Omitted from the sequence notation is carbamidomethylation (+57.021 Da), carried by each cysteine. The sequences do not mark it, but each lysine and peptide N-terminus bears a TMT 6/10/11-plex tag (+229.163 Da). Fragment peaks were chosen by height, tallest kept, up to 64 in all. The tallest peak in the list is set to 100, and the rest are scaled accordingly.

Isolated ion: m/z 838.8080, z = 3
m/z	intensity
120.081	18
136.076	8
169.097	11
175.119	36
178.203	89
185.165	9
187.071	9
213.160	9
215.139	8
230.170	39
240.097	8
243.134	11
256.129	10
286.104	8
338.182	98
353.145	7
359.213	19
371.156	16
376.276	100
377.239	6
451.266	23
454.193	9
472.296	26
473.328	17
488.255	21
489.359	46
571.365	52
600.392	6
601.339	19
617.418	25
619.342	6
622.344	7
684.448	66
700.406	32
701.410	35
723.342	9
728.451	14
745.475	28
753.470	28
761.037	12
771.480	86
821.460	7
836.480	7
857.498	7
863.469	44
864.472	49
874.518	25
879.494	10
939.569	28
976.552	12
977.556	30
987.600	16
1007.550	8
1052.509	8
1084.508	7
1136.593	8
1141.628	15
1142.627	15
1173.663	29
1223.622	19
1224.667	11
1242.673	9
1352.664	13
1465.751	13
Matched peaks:
- 169.097: internal PA
- 185.165: internal IV-CO
- 187.071: internal GE
- 213.160: internal IV
- 215.139: internal EL-CO
- 230.170: whole tag
- 243.134: internal EL
- 256.129: internal SPA
- 359.213: b1+
- 371.156: internal PASD
- 376.276: y1+
- 472.296: b2+
- 489.359: y2+
- 571.365: b3+
- 600.392: y3-NH3+
- 617.418: y3+
- 684.448: b4+
- 728.451: y4-NH3+
- 745.475: y4+
- 753.470: b5-H2O+
- 771.480: b5+
- 857.498: y5-NH3+
- 863.469: y14-H2O++
- 874.518: y5+
- 939.569: b7+
- 987.600: y6+
- 1141.628: b9+
- 1142.627: b9+ isotope
- 1173.663: y8+
- 1224.667: b10-H2O+
- 1242.673: b10+
Top hit: EIVISPASDTVGELEQQLK
Probability correct: 0.99
Modified residues: only the fixed ones; Chemical formula: C105[13C]8H190N24[15N]2O37; Calculated mass: 2513.3994 Da; Precursor mass error: +1.1 ppm; Intensity explained: 55%; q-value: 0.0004; Observed mass: 2513.402 Da

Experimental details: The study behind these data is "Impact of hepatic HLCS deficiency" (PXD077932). Sample from Mus musculus. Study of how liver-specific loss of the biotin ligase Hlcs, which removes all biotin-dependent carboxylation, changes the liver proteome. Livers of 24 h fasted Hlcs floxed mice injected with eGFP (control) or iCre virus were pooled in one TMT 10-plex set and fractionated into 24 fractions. Sample conditions: run type: fraction series; material: liver; genotype: Hlcs floxed; time: 24 h fasted; tmt mix: eGFP-injected control and iCre-injected Hlcs liver knockout; fraction: 13. For digestion, trypsin was used. Fragment spectra were generated by HCD and measured on Orbitrap Fusion Lumos.